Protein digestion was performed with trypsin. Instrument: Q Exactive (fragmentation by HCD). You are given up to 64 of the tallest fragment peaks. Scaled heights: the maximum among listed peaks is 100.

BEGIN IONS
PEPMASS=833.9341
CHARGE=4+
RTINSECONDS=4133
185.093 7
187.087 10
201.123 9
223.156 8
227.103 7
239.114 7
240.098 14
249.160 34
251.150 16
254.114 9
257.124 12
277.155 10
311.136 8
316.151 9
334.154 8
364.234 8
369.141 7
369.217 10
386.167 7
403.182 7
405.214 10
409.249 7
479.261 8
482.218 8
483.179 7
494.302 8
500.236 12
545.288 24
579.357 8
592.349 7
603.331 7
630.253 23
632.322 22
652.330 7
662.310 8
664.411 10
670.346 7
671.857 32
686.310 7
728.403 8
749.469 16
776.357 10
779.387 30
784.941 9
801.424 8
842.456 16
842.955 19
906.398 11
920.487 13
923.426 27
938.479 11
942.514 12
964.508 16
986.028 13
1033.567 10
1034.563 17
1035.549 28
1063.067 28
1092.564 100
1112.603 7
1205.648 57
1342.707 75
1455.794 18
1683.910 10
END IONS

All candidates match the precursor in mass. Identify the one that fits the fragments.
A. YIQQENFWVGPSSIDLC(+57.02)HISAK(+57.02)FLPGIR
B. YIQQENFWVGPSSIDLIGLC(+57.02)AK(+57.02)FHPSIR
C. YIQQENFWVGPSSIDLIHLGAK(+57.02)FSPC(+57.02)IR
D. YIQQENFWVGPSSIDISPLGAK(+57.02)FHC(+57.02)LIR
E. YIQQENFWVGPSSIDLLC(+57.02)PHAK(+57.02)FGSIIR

C.

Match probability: 90%
Peak annotations:
| m/z | ion |
|---|---|
| 545.288 | y4 |
| 632.322 | y5 |
| 779.387 | y6 |
| 964.508 | y7 |
| 1035.549 | y8 |
| 1092.564 | y9 |
| 1205.648 | y10 |
| 603.331 | y10++ |
| 1342.707 | y11 |
| 671.857 | y11++ |
| 1455.794 | y12 |
| 728.403 | y12++ |
| 784.941 | y13++ |
| 1683.910 | y14 |
| 842.456 | y14++ |
| 942.514 | y16++ |
| 986.028 | y17++ |
| 1034.563 | y18++ |
| 1063.067 | y19++ |
| 1112.603 | y20++ |
| 277.155 | b2 |
| 405.214 | b3 |
| 662.310 | b5 |
| 776.357 | b6 |
| 923.426 | b7 |
| 906.398 | b7-NH3 |
| 249.160 | a2 |
| 185.093 | internal-PS |
| 201.123 | internal-SI |
| 223.156 | internal-IH-CO |
| 251.150 | internal-IH |
| 257.124 | internal-QQ |
| 316.151 | internal-SID |
| 334.154 | internal-FW |
| 364.234 | internal-LIH |
| 386.167 | internal-QQE |
| 403.182 | internal-SSID |
| 479.261 | internal-DLIH |
| 500.236 | internal-PSSID |
| 842.955 | y14++ iso1 |